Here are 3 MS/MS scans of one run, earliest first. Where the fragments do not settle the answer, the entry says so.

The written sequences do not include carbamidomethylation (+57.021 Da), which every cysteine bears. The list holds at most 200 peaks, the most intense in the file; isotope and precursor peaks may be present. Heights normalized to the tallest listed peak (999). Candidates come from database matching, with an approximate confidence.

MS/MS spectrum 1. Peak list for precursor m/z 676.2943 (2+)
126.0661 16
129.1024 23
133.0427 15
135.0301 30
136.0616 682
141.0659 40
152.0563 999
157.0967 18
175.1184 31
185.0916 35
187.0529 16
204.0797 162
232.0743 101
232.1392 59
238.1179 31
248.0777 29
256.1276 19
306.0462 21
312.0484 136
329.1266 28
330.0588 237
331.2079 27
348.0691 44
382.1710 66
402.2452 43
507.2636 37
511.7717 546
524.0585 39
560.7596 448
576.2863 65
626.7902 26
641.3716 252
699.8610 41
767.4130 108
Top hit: CAPSAGS(+79.97)PAAAVGR
Probability: 0.95
Labelled peaks:
511.7717  y12-H3PO4²⁺
560.7596  y12²⁺
641.3716  y7
204.0797  a2
767.4130  y9-H3PO4
232.0743  b2
232.1392  y2
402.2452  y4
185.0916  internal-PS
175.1184  y1
238.1179  internal-APS-H2O
329.1266  b3
331.2079  y3
129.1024  internal-VG-CO
256.1276  internal-APS
157.0967  internal-VG
133.0427  a1

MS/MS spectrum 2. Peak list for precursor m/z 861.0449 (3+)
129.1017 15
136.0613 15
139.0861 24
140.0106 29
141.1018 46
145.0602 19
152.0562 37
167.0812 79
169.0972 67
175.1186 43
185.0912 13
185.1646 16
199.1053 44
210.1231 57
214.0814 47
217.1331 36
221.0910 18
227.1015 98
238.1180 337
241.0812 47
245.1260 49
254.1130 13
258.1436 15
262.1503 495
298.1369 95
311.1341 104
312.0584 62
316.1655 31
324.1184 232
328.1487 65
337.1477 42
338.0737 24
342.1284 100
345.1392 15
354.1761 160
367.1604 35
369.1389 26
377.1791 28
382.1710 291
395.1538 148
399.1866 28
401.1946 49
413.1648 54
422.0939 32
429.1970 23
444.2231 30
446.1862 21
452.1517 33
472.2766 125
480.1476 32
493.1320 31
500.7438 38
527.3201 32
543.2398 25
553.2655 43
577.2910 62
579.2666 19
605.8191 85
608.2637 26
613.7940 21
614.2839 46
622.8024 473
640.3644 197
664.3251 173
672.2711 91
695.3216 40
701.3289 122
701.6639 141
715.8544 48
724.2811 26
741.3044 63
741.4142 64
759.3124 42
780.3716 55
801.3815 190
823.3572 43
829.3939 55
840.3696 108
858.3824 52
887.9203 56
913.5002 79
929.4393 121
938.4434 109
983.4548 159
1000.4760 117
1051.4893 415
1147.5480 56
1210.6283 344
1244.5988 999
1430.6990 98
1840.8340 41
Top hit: SGS(+79.97)PAPETTNESVPFAQHSSLDSR
Probability: 0.98
Labelled peaks:
1244.5988  y11
262.1503  y2
622.8024  y11²⁺
1051.4893  y19²⁺
382.1710  b5-H3PO4
801.3815  y7
664.3251  y6
983.4548  y9-NH3
929.4393  y8
1000.4760  y9
938.4434  y17²⁺
311.1341  b4-H3PO4
227.1015  internal-PE
1430.6990  y13
298.1369  internal-APE
169.0972  internal-PA
328.1487  internal-PET
577.2910  y5
312.0584  b3
1147.5480  y10
887.9203  y16²⁺
780.3716  y14²⁺
401.1946  y7²⁺
245.1260  y2-NH3
715.8544  y13²⁺
214.0814  b3-H3PO4
614.2839  y11-NH3²⁺
141.1018  internal-PA-CO
199.1053  internal-PE-CO
175.1186  y1
500.7438  y9²⁺
452.1517  a5
480.1476  b5
316.1655  internal-PFA
444.2231  internal-PFAQ
377.1791  y3
399.1866  internal-APET
608.2637  b7-H3PO4
543.2398  internal-PETTN
429.1970  internal-PETT
613.7940  y11-H2O²⁺
446.1862  internal-ETTN
145.0602  b2
345.1392  internal-TNE

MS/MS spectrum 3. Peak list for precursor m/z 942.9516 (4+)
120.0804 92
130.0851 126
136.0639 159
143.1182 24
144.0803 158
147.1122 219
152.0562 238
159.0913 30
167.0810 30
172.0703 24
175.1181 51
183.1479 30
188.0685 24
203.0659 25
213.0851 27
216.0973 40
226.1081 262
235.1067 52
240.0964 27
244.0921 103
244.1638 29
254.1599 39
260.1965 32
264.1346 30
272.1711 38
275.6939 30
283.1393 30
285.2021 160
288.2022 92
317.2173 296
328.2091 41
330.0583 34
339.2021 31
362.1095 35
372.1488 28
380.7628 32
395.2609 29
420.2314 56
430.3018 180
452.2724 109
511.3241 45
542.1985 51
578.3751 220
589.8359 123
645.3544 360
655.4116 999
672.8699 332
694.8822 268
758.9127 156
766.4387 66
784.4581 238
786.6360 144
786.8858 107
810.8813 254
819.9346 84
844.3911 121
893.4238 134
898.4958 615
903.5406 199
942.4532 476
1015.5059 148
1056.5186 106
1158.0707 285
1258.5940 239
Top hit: RKPPVPLDWAEVQSQGEET(+79.97)NASDQQNEPQLGLK
Probability: 0.35
Other possibilities: RKPPVPLDWAEVQS(+79.97)QGEETNASDQQNEPQLGLK (0.35); RKPPVPLDWAEVQSQGEETNAS(+79.97)DQQNEPQLGLK (0.15)
Labelled peaks for the first candidate:
655.4116  y6
898.4958  y8
645.3544  b11²⁺
317.2173  y3
1158.0707  b21-H3PO4²⁺
694.8822  b12²⁺
784.4581  y7
578.3751  b5
147.1122  y1
903.5406  b8
430.3018  y4
285.2021  b2
758.9127  b13²⁺
1015.5059  b18-NH3²⁺
130.0851  y1-NH3
452.2724  b8²⁺
244.0921  internal-DQ
766.4387  y7-H2O
328.2091  y6²⁺
216.0973  internal-QS
260.1965  y2
339.2021  internal-PQL
159.0913  W immonium
372.1488  internal-DQQ
203.0659  internal-SD

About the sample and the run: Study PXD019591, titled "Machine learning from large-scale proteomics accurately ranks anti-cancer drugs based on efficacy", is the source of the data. The sample was prepared from Homo sapiens. Recorded for this sample: material: cancer cell line. Proteins were subjected to digestion with trypsin. Spectrometer: Q Exactive Plus.